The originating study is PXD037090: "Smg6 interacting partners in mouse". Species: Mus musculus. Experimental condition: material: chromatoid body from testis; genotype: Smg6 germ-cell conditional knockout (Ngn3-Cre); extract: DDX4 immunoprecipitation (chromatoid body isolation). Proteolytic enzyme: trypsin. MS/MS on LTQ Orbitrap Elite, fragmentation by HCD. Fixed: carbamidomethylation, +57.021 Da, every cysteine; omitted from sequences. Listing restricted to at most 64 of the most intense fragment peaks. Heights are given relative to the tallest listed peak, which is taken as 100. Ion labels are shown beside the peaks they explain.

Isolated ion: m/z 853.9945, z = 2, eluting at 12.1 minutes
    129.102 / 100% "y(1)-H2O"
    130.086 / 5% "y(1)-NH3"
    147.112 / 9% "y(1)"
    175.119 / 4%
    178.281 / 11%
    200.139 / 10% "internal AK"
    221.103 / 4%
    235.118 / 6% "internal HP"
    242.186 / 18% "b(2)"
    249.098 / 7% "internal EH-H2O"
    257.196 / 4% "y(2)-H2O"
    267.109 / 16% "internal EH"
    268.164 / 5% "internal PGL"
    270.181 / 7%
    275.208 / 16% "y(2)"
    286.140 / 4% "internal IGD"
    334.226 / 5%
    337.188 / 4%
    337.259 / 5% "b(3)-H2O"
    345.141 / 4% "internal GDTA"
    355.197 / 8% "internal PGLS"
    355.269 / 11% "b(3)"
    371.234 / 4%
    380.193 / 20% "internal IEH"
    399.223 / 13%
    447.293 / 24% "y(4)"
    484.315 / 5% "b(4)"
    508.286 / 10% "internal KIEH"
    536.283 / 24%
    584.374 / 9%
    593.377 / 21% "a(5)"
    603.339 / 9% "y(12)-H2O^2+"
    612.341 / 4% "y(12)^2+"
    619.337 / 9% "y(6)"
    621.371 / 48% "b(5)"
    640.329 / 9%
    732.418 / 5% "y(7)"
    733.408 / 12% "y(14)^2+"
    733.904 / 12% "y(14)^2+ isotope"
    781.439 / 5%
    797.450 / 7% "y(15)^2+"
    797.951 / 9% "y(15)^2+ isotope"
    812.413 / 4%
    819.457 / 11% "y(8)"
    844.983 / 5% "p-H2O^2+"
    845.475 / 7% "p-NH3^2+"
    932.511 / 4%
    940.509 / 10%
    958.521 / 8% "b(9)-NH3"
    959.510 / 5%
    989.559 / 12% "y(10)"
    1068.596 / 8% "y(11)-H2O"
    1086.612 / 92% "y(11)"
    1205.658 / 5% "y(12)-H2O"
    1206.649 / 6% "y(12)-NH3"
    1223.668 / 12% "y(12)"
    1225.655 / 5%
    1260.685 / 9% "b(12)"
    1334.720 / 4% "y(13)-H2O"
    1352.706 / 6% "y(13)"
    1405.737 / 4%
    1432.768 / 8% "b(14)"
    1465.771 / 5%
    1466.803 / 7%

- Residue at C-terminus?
  It is lysine (K).

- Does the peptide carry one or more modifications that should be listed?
  No, none.

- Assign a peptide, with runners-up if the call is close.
  IKIEHPGLSIGDTAKK (prob. 99%)

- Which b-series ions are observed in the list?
  b2, b3, b4, b5, b12 and b14.

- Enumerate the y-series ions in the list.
  y1, y2, y4, y6, y7, y8, y10, y11, y12, y13, y14 and y15.